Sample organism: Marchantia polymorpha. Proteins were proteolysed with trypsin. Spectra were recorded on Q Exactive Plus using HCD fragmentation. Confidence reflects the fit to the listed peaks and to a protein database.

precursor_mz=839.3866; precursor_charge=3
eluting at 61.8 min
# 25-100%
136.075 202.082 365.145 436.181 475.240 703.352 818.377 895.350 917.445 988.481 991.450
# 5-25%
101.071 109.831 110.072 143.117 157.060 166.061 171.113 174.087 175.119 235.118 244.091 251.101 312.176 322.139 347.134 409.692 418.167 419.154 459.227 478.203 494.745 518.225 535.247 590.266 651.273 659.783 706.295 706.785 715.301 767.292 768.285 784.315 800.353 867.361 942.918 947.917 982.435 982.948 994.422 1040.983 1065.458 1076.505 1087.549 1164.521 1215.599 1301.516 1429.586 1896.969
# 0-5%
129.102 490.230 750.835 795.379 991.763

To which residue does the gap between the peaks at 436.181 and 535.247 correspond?
A residue mass of 99.068, that of valine (V), matches the observed gap of 99.066.

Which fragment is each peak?
Imm-Q 101.071; Imm-H 110.072; Imm-Y 136.075; internal AV-CO 143.117; internal AV 171.113; a2+ 174.087; y1+ 175.119; b2+ 202.082; internal PH 235.118; internal NE 244.091; internal SY 251.101; y2+ 312.176; internal SYA 322.139; b3-H2O+ 347.134; b3+ 365.145; y6++ 409.692; b4-H2O+ 418.167; b4-NH3+ 419.154; b4+ 436.181; y7++ 459.227; y3+ 475.240; internal PHNE 478.203; y8++ 494.745; b5-NH3+ 518.225; b5+ 535.247; y4+ 590.266; b12++ 651.273; y5+ 703.352; b13-H2O++ 706.295; b13-NH3++ 706.785; b13++ 715.301; b15++ 800.353; y6+ 818.377; y7+ 917.445; y16++ 942.918; y8+ 988.481; y17++ 991.450; y18++ 1040.983; y19++ 1076.505; y9+ 1087.549; y10+ 1215.599; b13+ 1429.586

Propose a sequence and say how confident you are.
{"NSYAVPHNESSDQVAVDIDYHR": "firm"}

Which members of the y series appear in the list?
y1, y2, y3, y4, y5, y6, y7, y8, y9, y10, y16, y17, y18 and y19.

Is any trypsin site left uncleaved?
Missed sites: 0.